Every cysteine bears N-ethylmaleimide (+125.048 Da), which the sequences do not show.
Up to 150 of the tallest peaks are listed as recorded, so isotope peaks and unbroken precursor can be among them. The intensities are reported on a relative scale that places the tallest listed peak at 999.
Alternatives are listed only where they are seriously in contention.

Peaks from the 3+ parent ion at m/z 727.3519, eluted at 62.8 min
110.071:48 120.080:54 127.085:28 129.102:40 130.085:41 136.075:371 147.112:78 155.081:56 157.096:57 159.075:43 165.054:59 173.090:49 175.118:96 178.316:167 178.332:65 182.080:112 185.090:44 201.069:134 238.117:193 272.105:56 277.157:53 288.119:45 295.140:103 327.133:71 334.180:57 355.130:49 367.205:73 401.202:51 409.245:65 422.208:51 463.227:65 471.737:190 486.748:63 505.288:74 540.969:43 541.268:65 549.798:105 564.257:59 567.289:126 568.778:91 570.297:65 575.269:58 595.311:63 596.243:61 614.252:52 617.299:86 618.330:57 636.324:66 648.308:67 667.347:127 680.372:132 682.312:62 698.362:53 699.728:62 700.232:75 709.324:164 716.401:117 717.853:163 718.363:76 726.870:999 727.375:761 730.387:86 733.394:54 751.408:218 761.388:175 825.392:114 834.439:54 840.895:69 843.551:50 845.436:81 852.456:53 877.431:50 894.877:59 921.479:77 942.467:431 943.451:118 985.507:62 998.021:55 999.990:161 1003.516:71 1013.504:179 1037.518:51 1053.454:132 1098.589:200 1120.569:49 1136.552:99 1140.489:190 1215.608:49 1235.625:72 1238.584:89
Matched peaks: 110.071 imm H, 136.075 imm Y, 159.075 b2, 182.080 y1, 367.205 b8-H2O++, 463.227 int(PDLH), 471.737 y8++, 567.289 b6, 575.269 b11-H2O++, 617.299 y5, 648.308 int(PDLHQG), 680.372 b7, 730.387 y6, 733.394 b8-H2O, 751.408 b8, 834.439 b9-H2O, 852.456 b9, 921.479 b10-H2O, 942.467 y8, 943.451 b18++, 999.990 b19++, 1013.504 y9, 1238.584 b12
First choice: SAVTHAIATSCAPDLHQGIY
Match confidence: 99%
Modified residues: only the fixed ones; Molecular formula: C95H146N26O31S; Theoretical neutral mass: 2179.0368 Da; Precursor mass error: -1.3 ppm; Matched intensity: 29%; Backbone bonds with an ion: 11 of 19; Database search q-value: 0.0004; Order not shown by the fragments: S1-A2, V3-A6, S10-C11, P13-D14, H16-G18

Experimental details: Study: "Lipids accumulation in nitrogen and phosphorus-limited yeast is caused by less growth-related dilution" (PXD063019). The study covers Yarrowia lipolytica and Rhodotorula toruloides. Cleavage enzyme: trypsin. How were the ions fragmented? By HCD.